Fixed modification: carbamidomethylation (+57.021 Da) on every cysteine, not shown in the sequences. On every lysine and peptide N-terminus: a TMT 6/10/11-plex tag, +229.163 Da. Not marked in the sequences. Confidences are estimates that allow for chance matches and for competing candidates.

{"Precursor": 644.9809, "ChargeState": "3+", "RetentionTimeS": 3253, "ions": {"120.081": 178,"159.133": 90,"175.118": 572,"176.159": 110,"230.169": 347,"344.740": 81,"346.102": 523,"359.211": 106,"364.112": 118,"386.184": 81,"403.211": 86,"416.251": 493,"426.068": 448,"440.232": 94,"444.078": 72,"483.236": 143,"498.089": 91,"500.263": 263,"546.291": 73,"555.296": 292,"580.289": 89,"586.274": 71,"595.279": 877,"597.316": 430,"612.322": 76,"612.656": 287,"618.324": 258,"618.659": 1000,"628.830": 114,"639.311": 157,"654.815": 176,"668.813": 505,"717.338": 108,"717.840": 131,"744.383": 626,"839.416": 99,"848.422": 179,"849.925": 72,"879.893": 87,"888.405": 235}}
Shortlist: {"EKDY[Phospho]DFPPPMR": 0.99}
Mods: phosphorylation on Y4 | Theoretical neutral mass: 1931.9258 Da | Mass error: -2.6 ppm | Explained intensity: 54% | Bond coverage: 7 of 10 | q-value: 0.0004 | From protein: Enhancer of filamentation 1 (NEDD9, Q14511) | Position in protein: 238-248 | Taxon: Homo sapiens | Neutral mass: 1931.921 Da | Order taken from the database: K2-D3, Y4-D5, P9-M10
Peak identities:
120.08,immonium F
175.12,y1
230.17,intact tag
359.21,b1
386.18,y3-NH3
403.21,y3
416.25,b3²⁺
483.24,y4-NH3
500.26,y4
580.29,y5-NH3
586.27,b5-H2O²⁺
595.28,b5²⁺
597.32,y5
612.32,prec-H3PO4³⁺
639.31,prec-NH3³⁺
668.81,b6²⁺
717.34,b7²⁺
717.84,b7²⁺+i
744.38,y6

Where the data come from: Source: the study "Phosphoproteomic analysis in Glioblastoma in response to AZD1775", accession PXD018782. Organism: Homo sapiens. Digestion of the proteins employed trypsin. Ions fragmented via HCD.